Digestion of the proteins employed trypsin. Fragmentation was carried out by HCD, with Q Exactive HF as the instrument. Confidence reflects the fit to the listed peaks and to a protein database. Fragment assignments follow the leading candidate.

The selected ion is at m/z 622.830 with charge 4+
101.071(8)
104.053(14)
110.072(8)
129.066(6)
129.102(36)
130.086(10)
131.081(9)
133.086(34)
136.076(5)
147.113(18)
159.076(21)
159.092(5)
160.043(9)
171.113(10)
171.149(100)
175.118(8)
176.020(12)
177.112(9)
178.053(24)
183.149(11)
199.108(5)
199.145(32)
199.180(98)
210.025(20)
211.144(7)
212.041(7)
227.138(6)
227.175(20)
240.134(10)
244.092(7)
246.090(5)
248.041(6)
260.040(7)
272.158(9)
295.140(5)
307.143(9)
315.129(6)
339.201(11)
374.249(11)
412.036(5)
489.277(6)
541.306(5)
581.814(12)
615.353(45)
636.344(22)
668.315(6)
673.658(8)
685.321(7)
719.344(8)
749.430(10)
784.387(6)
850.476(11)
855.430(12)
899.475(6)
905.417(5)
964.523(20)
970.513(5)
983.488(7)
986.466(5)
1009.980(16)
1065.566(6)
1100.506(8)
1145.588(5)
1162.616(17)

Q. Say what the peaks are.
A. 175.118 = y(1), 374.249 = y(3), 489.277 = y(4), 636.344 = y(5), 749.430 = y(6), 850.476 = y(7), 964.523 = y(8), 1065.566 = y(9), 1162.616 = y(10), 581.814 = y(10)^2+, 227.175 = b(2), 1145.588 = y(10)-17, 199.180 = a(2), 244.092 = internal GDA, 315.129 = internal GDAA, 101.071 = immonium Q, 104.053 = immonium M

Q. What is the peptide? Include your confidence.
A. LIGDAAKNQVAMNPTNTIFDAKR, firm, 99%

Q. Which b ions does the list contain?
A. b2.

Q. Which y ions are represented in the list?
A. y1, y3, y4, y5, y6, y7, y8, y9 and y10.

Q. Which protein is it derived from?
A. Heat shock-related 70 kDa protein 2 (Hspa2, P17156), residues 51 to 73 (not unique: other genes encoding it, 1).